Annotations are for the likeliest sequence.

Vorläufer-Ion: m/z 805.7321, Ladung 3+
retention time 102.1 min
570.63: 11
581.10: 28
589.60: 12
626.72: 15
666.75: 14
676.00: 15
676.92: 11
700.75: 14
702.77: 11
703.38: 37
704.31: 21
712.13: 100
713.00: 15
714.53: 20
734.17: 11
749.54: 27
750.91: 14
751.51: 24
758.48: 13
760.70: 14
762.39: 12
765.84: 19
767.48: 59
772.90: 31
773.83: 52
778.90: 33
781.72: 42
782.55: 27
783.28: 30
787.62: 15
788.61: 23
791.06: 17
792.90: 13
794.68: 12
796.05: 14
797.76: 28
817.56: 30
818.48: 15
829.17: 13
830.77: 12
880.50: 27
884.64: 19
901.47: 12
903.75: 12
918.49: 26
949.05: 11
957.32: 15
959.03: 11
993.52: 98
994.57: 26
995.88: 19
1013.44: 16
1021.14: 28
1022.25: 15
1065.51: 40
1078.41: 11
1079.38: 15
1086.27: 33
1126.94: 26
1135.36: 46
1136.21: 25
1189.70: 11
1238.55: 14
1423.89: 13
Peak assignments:
y_12^2	712.13
b_8	993.52
b_19^2	1135.36
y_9	1065.51
b_19-98^2	1086.27
precursor-98^3	772.90
y_7	817.56
b_17^2 or y_17-18^2	1021.14
b_7	880.50
b_12^2	749.54
b_8 isotope	994.57
y_8	918.49
b_13-18^2	791.06
b_11^2	676.00
b_16^2	957.32
y_7 isotope	818.48
b_13-98^2	750.91
y_8-17	901.47
b_10-98^2	570.63
Top hit: RLSLS[+79.9663]QDLPFLM[+15.9949]TGEQQDLK
Certainty: weak
Other candidates: RLS[+79.9663]LSQDLPFLM[+15.9949]TGEQQDLK (weak)
Source protein: Isoform 3 of Titin (Ttn, A2ASS6-3)
Residues: 4718-4737
Taxon: Mus musculus

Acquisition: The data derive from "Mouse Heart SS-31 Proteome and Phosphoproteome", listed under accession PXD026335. Species: Mus musculus. Conditions of this sample: material: heart; extract: phosphopeptide enrichment (Fe-IMAC); method: LTQ Orbitrap Velos, CID ion trap MS/MS. The digesting enzyme was trypsin. The experiment used CID for fragmentation. MS2 resolution: low (0.5 m/z tolerance).